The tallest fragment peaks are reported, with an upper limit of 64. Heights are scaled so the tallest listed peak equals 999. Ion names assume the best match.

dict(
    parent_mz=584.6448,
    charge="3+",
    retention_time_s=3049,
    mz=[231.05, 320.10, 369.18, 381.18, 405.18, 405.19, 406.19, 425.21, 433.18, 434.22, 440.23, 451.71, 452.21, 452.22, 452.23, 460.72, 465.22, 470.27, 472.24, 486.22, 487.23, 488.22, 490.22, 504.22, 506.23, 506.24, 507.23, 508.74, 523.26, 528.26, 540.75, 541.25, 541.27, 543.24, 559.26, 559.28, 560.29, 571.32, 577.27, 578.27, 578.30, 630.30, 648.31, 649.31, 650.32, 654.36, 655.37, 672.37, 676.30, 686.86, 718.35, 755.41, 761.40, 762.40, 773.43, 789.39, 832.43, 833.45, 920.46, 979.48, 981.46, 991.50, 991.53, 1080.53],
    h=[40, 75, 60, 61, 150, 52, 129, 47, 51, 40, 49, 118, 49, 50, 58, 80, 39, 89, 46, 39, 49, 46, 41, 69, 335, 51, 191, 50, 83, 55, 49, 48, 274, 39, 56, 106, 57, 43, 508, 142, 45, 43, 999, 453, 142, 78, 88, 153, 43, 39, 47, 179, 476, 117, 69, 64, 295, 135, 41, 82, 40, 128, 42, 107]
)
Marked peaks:
405.18 y4
506.23 y5 +T
577.27 y6 +A
648.31 y7 +A
761.40 y8 +L
381.18 y8²⁺
832.43 y9 +A
979.48 y10 +M(ox)
490.22 y10²⁺
1080.53 y11 +T
540.75 y11²⁺
559.28 b6
672.37 b7 +I
773.43 b8 +T
920.46 b9 +M(ox)
460.72 b9²⁺
991.50 b10 +A
630.30 y7-H2O
470.27 b5-H2O
654.36 b7-H2O
655.37 b7-NH3
755.41 b8-H2O
451.71 b9-H2O²⁺
487.23 b10-H2O²⁺
578.27 y6 13C
649.31 y7 13C
762.40 y8 13C
833.45 y9 13C
Putative peptide: TTLTAAITM(ox)ALAATGNSK (99%)
Modifications: oxidation on M9 | Chemical formula: C73H130N20O27S | Calculated monoisotopic mass: 1750.9135 Da | Precursor error: -0.5 ppm | Bonds covered: 9 of 17 | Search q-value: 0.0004 | From protein: Elongation factor Tu, chloroplastic (tufA, P02991) | Residues: 26-43 | Precursor neutral mass: 1750.913 Da | Stretches of unproven order: T1-A6, G15-K18

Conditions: Sample organism: Euglena gracilis. The proteins were cleaved with trypsin. Expect fragment mass errors of up to 0.5 m/z.